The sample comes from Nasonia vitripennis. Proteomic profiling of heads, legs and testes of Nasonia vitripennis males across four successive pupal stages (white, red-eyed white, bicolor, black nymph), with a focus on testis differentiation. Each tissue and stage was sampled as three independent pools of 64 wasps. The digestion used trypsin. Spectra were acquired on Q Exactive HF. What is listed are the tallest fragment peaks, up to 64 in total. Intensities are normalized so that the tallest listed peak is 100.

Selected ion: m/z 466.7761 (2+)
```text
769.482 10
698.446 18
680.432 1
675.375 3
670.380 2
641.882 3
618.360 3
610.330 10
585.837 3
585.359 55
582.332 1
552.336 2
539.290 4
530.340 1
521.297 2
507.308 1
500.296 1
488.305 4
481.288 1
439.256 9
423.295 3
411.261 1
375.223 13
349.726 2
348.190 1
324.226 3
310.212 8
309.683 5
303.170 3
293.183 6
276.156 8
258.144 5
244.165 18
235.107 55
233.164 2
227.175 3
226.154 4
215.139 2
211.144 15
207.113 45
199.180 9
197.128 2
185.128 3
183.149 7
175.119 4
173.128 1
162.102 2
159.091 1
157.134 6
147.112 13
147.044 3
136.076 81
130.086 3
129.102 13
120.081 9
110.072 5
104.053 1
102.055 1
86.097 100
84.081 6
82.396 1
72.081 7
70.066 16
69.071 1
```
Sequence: YALPLVEK
ID confidence: 0.99
Molecular formula: C45H73N9O12
Calculated mass: 931.5379 Da
Mass error: -0.2 ppm
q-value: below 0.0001
From protein: NADH-cytochrome b5 reductase (100116753, A0A7M7GBZ2)
Protein positions: 57-64
Taxon: Nasonia vitripennis
Measured neutral mass: 931.538 Da
Order not shown by the fragments: none
Interpreted peaks: immonium P at 70.07 | immonium V at 72.08 | immonium K-NH3 at 84.08 | immonium L/I at 86.10 | immonium E at 102.06 | y1-H2O at 129.10 | y1-NH3 at 130.09 | immonium Y at 136.08 | y1 at 147.11 | internal-AL-CO at 157.13 | internal-LP-CO at 183.15 | internal-AL at 185.13 | a2 at 207.11 | internal-LP at 211.14 | b2 at 235.11 | y2-H2O at 258.14 | y2 at 276.16 | y5++ at 293.18 | internal-PLV at 310.21 | internal-LPL at 324.23 | b3 at 348.19 | y6++ at 349.73 | y3 at 375.22 | internal-LPLV at 423.30 | internal-PLVE at 439.26 | y4 at 488.31 | y5 at 585.36 | y6-H2O at 680.43 | y6 at 698.45 | y7 at 769.48